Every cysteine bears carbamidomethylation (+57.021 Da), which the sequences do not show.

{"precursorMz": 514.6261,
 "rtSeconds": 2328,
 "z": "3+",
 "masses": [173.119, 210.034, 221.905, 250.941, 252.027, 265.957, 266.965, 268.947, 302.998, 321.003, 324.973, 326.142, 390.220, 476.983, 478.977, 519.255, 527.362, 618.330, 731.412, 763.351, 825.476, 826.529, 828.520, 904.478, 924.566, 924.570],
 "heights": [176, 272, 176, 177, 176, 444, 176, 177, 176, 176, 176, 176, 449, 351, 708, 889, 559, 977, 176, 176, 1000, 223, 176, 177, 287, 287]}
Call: VSLKVPSNVVEGSAR (90%)
Monoisotopic mass: 1540.8573 Da; Backbone bonds with an ion: 4 of 14; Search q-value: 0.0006; Measured neutral mass: 1540.856 Da
Ion assignments: y6 = 618.330, y5 = 519.255, b5 = 527.362, y4 = 390.220, b9 = 924.566

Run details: Enzyme used for proteolysis: trypsin.